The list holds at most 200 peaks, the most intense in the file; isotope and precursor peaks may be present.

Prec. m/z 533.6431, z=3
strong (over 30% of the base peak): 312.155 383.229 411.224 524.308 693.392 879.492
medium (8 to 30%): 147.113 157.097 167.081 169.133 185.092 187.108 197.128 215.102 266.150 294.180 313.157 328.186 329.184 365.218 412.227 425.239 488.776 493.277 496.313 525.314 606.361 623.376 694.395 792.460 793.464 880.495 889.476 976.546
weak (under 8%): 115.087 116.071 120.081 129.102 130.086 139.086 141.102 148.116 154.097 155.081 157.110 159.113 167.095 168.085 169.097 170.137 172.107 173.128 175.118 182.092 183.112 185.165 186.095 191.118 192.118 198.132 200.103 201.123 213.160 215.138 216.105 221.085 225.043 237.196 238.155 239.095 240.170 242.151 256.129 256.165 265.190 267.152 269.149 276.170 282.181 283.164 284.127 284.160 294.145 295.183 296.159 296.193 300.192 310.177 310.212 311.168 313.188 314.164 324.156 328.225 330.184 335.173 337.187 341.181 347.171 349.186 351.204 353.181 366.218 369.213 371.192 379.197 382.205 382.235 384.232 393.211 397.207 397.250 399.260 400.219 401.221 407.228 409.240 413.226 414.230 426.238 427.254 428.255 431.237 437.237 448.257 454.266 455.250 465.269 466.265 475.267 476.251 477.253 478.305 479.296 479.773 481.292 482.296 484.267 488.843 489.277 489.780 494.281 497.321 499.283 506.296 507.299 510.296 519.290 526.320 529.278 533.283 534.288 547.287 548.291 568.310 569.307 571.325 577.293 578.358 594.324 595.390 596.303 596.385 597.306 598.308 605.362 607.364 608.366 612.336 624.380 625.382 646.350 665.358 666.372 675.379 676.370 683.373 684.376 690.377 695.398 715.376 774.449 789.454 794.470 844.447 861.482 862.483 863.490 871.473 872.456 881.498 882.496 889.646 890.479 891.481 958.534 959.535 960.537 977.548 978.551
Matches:
- PVDVLVPSVSLQAFK (near certain)
Modifications: none | Error: -0.3 ppm | Neutral mass: 1597.907 Da
Peak assignments:
120.081 immonium F
129.102 y1-H2O
130.086 y1-NH3
147.113 y1
148.116 y1 iso1
157.097 internal-PS-CO
159.113 internal-SV-CO
167.081 internal-PS-H2O
168.085 internal-PS-H2O iso1
169.097 internal-SV-H2O
169.133 a2
170.137 a2 iso1
172.107 internal-QA-CO
173.128 internal-SL-CO
183.112 y3(2+)
185.092 internal-PS
185.165 internal-VL-CO
186.095 internal-PS iso1
187.108 internal-SV
197.128 b2
198.132 b2 iso1
200.103 internal-QA
201.123 internal-SL
213.160 internal-VL
215.102 internal-VD
216.105 internal-VD iso1
242.151 internal-LQ
276.170 y2-H2O
282.181 internal-VSL-H2O
284.160 a3
294.145 b3-H2O
294.180 y2
295.183 y2 iso1
300.192 internal-VSL
310.212 internal-LVP
311.168 internal-SLQ-H2O
312.155 b3
313.157 b3 iso1
313.188 internal-LQA
314.164 b3 iso2
328.186 internal-DVL
329.184 internal-SLQ
330.184 internal-SLQ iso1
347.171 internal-QAF
365.218 y3
366.218 y3 iso1
371.192 internal-PSVS
383.229 a4
384.232 a4 iso1
393.211 b4-H2O
400.219 internal-SLQA
401.221 internal-SLQA iso1
411.224 b4
412.227 b4 iso1
413.226 b4 iso2
414.230 b4 iso3
427.254 internal-VDVL
428.255 internal-VDVL iso1
475.267 y4-H2O
476.251 y4-NH3
477.253 y4-NH3 iso1
479.773 y9-H2O(2+)
488.776 y9(2+)
489.277 y9(2+) iso1
489.780 y9(2+) iso2
493.277 y4
494.281 y4 iso1
496.313 a5
497.321 a5 iso1
506.296 b5-H2O
507.299 b5-H2O iso1
524.308 b5
525.314 b5 iso1
526.320 b5 iso2
605.362 b6-H2O
606.361 y5
607.364 y5 iso1
608.366 y5 iso2
612.336 internal-PSVSLQ
623.376 b6
624.380 b6 iso1
625.382 b6 iso2
675.379 y6-H2O
676.370 y6-NH3
693.392 y6
694.395 y6 iso1
695.398 y6 iso2
774.449 y7-H2O
789.454 b8-H2O
792.460 y7
793.464 y7 iso1
794.470 y7 iso2
861.482 y8-H2O
862.483 y8-H2O iso1
863.490 y8-H2O iso2
879.492 y8
880.495 y8 iso1
881.498 y8 iso2
882.496 y8 iso3
958.534 y9-H2O
959.535 y9-H2O iso1
960.537 y9-H2O iso2
976.546 y9
977.548 y9 iso1
978.551 y9 iso2

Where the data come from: The sample comes from Homo sapiens. The proteins underwent trypsin digestion. The data were collected using HCD fragmentation.